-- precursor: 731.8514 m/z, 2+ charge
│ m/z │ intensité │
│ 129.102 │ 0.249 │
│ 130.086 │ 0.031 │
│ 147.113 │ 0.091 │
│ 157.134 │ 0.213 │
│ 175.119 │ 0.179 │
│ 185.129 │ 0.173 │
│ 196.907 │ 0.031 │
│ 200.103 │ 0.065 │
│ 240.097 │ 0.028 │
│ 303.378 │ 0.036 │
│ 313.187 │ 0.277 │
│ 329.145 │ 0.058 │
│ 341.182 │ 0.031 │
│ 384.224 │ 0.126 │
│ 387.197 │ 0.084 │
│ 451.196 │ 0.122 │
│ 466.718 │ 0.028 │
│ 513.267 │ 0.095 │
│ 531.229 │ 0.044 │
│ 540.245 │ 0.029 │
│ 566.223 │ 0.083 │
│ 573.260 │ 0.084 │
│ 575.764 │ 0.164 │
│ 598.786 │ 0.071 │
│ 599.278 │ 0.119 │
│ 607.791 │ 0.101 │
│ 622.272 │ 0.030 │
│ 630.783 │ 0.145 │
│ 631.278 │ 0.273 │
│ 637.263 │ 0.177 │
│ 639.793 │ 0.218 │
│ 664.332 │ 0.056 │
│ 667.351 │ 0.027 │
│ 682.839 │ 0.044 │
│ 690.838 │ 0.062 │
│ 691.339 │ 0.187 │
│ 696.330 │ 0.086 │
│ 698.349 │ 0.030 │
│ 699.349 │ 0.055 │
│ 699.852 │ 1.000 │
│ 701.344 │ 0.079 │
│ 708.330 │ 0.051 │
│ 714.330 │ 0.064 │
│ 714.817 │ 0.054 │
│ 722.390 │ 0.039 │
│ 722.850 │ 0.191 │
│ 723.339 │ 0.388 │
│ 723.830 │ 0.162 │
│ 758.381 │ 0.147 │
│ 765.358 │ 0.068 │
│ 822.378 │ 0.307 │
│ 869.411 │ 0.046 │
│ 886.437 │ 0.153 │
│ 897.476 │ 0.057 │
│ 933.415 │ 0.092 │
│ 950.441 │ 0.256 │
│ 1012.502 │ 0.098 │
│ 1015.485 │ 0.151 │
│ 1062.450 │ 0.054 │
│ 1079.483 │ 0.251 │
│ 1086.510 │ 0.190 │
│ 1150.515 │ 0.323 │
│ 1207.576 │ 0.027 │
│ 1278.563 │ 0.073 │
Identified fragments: 175.119 = y1 +R; 451.196 = y3 +M[+15.9949]E; 566.223 = y4 +D; 637.263 = y5 +A; 765.358 = y6 +K; 822.378 = y7 +G; 950.441 = y8 +Q; 1079.483 = y9 +E; 540.245 = y9²⁺; 1150.515 = y10 +A; 575.764 = y10²⁺; 1278.563 = y11 +Q; 639.793 = y11²⁺; 696.330 = y12²⁺ +L; 185.129 = b2 +AL; 313.187 = b3 +Q; 384.224 = b4 +A; 513.267 = b5 +E; 698.349 = b7 +QG; 897.476 = b9 +KA; 1012.502 = b10 +D; 387.197 = y3-CH4SO; 573.260 = y5-CH4SO; 758.381 = y7-CH4SO; 886.437 = y8-CH4SO; 933.415 = y8-NH3; 466.718 = y8-H2O²⁺; 1015.485 = y9-CH4SO; 1062.450 = y9-NH3; 607.791 = y11-CH4SO²⁺; 630.783 = y11-H2O²⁺; 631.278 = y11-NH3²⁺; 664.332 = y12-CH4SO²⁺; 157.134 = a2; 699.852 = prec-CH4SO²⁺; 722.850 = prec-H2O²⁺; 723.339 = prec-NH3²⁺; 200.103 = internal QA; 329.145 = internal QAE
Best hit: ALQAEQGKADM[+15.9949]ER
How sure: 99%
PTMs: oxidation on M11; Cleavages seen: 11 of 12; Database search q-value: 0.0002; From protein: 33 kDa inner dynein arm light chain, axonemal (AWC38_SpisGene18985, A0A2B4RIS8); Protein positions: 381-393; Taxon: Stylophora pistillata; Measured neutral mass: 1461.688 Da

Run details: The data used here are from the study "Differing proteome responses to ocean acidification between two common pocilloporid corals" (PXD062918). Sample species: Stylophora pistillata. The study asks how two pocilloporid corals, Stylophora pistillata and Pocillopora damicornis, adjust their proteomes to ocean acidification. Colonies were kept for about two months in seawater at control (~480 ppm), moderate (~940 ppm) or high (~2800 ppm) pCO2, and whole-body tissue was analysed by label-free quantitative proteomics with three or more replicates per species and treatment. Sample conditions: material: whole body tissue; treatment: seawater pCO2 ~940 ppm; time: 62 days; medium: seawater at 28 C; method: Q Exactive HF, label-free. Proteolysis: trypsin. Note that fragmentation was by HCD.